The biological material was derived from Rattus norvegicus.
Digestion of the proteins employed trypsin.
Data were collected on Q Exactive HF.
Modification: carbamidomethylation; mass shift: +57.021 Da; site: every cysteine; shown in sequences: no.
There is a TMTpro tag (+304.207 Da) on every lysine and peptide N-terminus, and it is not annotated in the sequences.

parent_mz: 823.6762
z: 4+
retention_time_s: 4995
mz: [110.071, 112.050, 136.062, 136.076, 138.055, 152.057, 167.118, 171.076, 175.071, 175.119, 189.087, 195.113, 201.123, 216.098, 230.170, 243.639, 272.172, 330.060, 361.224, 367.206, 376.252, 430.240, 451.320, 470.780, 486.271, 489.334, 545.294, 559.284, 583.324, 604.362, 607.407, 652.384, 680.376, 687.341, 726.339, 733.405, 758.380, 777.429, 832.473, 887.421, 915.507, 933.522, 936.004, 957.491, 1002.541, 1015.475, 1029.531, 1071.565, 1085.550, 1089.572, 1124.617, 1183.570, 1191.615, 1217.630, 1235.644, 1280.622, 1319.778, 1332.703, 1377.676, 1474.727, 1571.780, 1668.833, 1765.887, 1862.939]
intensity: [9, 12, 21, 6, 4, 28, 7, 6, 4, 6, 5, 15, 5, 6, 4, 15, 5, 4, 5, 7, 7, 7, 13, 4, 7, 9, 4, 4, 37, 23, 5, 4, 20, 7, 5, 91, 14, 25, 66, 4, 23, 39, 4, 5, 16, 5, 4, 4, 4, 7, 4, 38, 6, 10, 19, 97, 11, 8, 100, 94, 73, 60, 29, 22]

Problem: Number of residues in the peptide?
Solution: 29 residues in total.

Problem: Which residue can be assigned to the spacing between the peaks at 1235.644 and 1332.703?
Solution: gap=97.059; residue=proline (P); residue mass=97.053

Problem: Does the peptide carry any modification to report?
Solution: No modification to report.

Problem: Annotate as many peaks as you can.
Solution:
ion	m/z
y1	175.119
y2	272.172
y4	430.240
y5	559.284
y6	687.341
y7	758.380
y8	887.421
y9	1015.475
y11	1183.570
y12	1280.622
y13	1377.676
y14	1474.727
y15	1571.780
y16	1668.833
y17	1765.887
y18	1862.939
b1	376.252
b2	489.334
b3	604.362
b4	733.405
b5	832.473
b6	933.522
b9	1235.644
b10	1332.703
b6-H2O	915.507
b7-H2O	1002.541
b8-H2O	1089.572
b9-H2O	1217.630
int(PP-CO)	167.118
int(TS-H2O)	171.076
int(SS)	175.071
int(TS)	189.087
int(PP)	195.113
int(VT)	201.123
int(SQ)	216.098
int(PPPPP)	486.271
int(PPPPPP)	583.324

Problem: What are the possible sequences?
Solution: ALDEVTSSQPPPPPPPPPPAQEAQESAPR (99%)

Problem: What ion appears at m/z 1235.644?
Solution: The ion at m/z 1235.644 is b9, corresponding to the first 9 residues (ALDEVTSSQ), charge 1+.

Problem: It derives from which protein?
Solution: Drebrin (Dbn1, Q07266), residues 401 to 429.

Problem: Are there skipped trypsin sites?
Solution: There are none.

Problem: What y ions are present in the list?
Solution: y1, y2, y4, y5, y6, y7, y8, y9, y11, y12, y13, y14, y15, y16, y17 and y18.